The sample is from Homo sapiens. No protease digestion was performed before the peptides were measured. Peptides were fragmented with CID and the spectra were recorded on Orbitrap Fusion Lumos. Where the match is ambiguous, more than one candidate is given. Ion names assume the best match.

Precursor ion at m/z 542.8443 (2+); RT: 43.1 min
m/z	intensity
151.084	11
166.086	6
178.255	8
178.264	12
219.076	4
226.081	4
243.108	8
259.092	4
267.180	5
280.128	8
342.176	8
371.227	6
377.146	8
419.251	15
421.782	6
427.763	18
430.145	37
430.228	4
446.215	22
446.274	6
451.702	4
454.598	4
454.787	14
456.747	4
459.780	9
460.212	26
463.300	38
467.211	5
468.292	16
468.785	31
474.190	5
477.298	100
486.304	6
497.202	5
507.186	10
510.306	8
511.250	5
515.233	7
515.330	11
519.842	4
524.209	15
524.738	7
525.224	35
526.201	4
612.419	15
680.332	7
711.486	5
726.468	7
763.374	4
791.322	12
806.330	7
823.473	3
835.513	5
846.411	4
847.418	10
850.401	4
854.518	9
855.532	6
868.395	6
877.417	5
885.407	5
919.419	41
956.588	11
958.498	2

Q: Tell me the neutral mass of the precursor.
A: 1083.674 Da, i.e. (m/z − 1.00728) × 2.

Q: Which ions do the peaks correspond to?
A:
mz,ion
342.176,int. NQV
419.251,b7-NH3++
427.763,b7++
468.292,b8-H2O++
468.785,b8-NH3++
477.298,b8++
612.419,b5
726.468,b6
854.518,b7
855.532,y7
956.588,y8

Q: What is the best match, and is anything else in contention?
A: KTRLINQVL
Confidence: very high, 99%
Alternatives: none found

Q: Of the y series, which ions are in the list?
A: y7 and y8.

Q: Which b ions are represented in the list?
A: b5, b6, b7 and b8.